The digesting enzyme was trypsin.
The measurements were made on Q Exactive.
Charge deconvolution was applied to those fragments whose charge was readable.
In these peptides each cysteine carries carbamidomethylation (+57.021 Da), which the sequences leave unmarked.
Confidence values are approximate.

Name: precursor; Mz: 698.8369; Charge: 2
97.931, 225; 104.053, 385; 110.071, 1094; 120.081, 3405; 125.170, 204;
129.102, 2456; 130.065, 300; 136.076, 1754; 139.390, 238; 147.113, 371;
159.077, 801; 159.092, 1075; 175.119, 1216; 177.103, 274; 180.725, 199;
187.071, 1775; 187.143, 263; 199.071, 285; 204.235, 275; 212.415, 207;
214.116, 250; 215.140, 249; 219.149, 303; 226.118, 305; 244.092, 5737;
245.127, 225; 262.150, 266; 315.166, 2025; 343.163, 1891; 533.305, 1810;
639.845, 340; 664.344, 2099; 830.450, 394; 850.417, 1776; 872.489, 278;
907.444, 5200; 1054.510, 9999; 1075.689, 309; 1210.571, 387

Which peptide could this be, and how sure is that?
1) DAGVFGWMGTLSR [very high, 99%]

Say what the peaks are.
{"1054.51": "y_9", "244.09": "b_3", "907.44": "y_8", "120.08": "Imm-F", "664.34": "y_6", "315.17": "a_4", "343.16": "b_4", "533.31": "y_5", "850.42": "y_7", "187.07": "b_2", "175.12": "y_1", "159.09": "Imm-W", "159.08": "a_2", "104.05": "Imm-M", "262.15": "y_2", "187.14": "internal TL-CO", "215.14": "internal TL", "245.13": "y_2-NH3"}

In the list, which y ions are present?
y1, y2, y5, y6, y7, y8 and y9.